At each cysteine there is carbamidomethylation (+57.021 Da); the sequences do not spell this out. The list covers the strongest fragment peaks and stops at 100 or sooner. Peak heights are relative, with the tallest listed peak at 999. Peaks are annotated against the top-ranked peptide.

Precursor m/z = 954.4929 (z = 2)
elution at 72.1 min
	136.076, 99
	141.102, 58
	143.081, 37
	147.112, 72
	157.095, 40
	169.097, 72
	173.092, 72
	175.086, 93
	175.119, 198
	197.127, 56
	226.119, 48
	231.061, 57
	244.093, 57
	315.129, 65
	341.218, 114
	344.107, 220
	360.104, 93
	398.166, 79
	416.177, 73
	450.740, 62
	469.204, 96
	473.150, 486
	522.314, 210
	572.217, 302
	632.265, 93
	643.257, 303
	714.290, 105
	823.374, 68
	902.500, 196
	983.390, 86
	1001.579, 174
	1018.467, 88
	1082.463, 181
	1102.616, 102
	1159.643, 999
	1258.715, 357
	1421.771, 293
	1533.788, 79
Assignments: 136.08 is Y immonium; 143.08 is int AA; 157.10 is int VG; 173.09 is b(2); 175.12 is y(1); 226.12 is b(3)-H2O; 244.09 is int AGD; 315.13 is int AAGD; 398.17 is b(5)-H2O; 416.18 is b(5); 469.20 is b(6)-H2O; 632.27 is b(7)-H2O; 902.50 is y(8); 1001.58 is y(9); 1102.62 is y(10); 1159.64 is y(11); 1258.72 is y(12); 1421.77 is y(13)
Suggested sequence: TAAGDAYVGTVNSLQTIAR
Probability: 0.99
Could also be: none found
Modified residues: none
Formula: C81H134N24O29
Mass error: -1.9 ppm
Cleavages seen: 9 of 18
Species: Phaeocystis antarctica
Order not shown by the fragments: T1-A2, A3-D5, N12-A18

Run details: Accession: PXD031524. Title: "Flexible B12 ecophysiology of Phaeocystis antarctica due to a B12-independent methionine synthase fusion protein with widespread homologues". Sample source (organism): Phaeocystis antarctica. The proteins were cleaved with trypsin. Mass spectrometer: Q Exactive.